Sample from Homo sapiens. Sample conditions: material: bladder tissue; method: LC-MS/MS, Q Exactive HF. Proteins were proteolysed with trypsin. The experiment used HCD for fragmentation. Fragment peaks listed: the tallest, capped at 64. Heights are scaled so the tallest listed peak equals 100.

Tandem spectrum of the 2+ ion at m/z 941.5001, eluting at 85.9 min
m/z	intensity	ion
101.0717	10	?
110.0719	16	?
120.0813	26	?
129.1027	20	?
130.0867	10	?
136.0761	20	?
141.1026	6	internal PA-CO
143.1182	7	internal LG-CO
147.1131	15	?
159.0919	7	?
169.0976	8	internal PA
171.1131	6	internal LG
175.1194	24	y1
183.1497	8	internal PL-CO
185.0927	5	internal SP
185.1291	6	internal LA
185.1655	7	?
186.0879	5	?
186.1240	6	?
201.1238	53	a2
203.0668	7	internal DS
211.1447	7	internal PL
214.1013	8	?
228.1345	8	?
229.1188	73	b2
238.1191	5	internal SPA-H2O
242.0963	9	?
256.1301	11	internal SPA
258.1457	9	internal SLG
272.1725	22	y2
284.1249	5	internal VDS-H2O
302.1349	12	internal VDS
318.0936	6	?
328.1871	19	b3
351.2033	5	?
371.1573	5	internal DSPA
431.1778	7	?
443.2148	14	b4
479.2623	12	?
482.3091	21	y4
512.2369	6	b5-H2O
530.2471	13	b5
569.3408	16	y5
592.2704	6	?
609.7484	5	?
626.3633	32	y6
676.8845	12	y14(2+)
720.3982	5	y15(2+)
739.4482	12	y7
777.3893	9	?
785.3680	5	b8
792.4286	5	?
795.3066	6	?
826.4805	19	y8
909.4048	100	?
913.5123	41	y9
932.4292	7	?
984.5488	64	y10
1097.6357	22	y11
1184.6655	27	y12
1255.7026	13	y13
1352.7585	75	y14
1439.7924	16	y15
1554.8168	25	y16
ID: DLVDSPASLASSLGSPLPR [very strong, 99%]
Chemical formula: C81H136N22O29
Theoretical neutral mass: 1880.9844 Da
Error: +0.7 ppm
Share of listed intensity explained: 69%
Cleavages seen: 16 of 18
Species: Homo sapiens
Measured neutral mass: 1880.986 Da
Order not fixed by the main ion series: D1-L2, P16-L17